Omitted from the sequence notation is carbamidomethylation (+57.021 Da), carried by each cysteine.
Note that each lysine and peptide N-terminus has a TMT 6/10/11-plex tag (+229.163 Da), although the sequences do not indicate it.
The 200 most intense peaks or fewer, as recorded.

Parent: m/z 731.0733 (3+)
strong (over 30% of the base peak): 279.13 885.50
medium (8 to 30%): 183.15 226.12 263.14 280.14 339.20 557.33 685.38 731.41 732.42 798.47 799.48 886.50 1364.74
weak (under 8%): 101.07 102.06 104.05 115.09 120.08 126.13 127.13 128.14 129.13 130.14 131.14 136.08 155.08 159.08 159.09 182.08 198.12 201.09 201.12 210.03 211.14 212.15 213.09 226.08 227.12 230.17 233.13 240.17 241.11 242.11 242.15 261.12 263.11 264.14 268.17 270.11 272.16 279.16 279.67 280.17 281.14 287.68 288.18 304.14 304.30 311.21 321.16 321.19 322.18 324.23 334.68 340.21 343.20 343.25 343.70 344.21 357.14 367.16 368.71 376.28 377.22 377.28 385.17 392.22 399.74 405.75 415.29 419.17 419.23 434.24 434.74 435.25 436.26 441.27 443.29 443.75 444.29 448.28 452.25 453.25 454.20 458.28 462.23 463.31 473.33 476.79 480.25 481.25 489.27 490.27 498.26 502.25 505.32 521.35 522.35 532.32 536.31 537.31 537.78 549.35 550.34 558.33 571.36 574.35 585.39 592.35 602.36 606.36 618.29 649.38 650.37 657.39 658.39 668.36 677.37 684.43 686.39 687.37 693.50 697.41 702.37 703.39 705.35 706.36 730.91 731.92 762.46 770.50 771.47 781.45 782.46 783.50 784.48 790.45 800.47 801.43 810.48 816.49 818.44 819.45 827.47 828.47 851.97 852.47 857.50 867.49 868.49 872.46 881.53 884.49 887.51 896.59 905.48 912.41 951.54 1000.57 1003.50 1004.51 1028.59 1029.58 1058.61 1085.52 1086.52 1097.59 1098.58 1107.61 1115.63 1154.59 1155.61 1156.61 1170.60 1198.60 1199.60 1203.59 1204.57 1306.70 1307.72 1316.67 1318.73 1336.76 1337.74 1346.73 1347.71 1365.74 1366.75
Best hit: NVNQLSPDGPLPQLPLPY [0.99]
PTMs: only the fixed ones | Monoisotopic mass: 2190.1888 Da | Error: +4.2 ppm | Explained intensity: 62% | Bond coverage: 14 of 17 | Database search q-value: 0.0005 | Protein match: Trafficking protein particle complex subunit 8 (Trappc8, F1M9W9) | Protein positions: 659-676 | Organism: Rattus norvegicus | Precursor neutral mass: 2190.198 Da | Specificity: one end was not made by the enzyme
What each peak is:
182.08 y1
279.13 y2
392.22 y3
489.27 y4
602.36 y5
827.47 y7
1306.70 y12
344.21 b1
443.29 b2
557.33 b3
685.38 b4
798.47 b5
885.50 b6
1097.59 b8
1154.59 b9
1364.74 b11
261.12 y2-H2O
668.36 b4-NH3
781.45 b5-NH3
867.49 b6-H2O
1346.73 b11-H2O
1347.71 b11-NH3
415.29 a2
657.39 a4
857.50 a6
155.08 GP internal
183.15 PL-CO internal
198.12 PQ-CO internal
201.12 LS internal
211.14 PL internal
213.09 PD internal
226.12 PQ internal
242.15 QL internal
268.17 GPL internal
270.11 PDG internal
324.23 LPL internal
339.20 LPQ internal
357.14 SPDG internal
367.16 PDGP internal
436.26 PLPQ internal
480.25 PDGPL internal
101.07 immonium Q
136.08 immonium Y
230.17 intact tag
126.13 reporter ion
127.13 reporter ion
128.14 reporter ion
129.13 reporter ion
130.14 reporter ion
131.14 reporter ion
212.15 PL internal isotope
227.12 PQ internal isotope
280.14 y2 isotope
281.14 y2 2nd isotope
340.21 LPQ internal isotope
444.29 b2 isotope
481.25 PDGPL internal isotope
490.27 y4 isotope
558.33 b3 isotope
658.39 a4 isotope
686.39 b4 isotope
799.48 b5 isotope
828.47 y7 isotope
868.49 b6-H2O isotope
886.50 b6 isotope
887.51 b6 2nd isotope
1098.58 b8 isotope
1155.61 b9 isotope
1156.61 b9 2nd isotope
1365.74 b11 isotope
1366.75 b11 2nd isotope

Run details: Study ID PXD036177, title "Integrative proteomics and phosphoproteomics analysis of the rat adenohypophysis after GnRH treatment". Sample source (organism): Rattus norvegicus. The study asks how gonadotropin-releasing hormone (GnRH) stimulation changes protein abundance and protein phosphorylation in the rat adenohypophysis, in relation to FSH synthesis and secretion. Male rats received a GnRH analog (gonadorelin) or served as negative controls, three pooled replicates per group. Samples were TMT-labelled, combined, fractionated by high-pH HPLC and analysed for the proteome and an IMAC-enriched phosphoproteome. Conditions of this sample: material: adenohypophysis; multiplexed conditions: negative control and GnRH (gonadorelin) treated. The protein sample was treated with trypsin for digestion. Fragmentation was carried out by HCD, with Q Exactive HF as the instrument.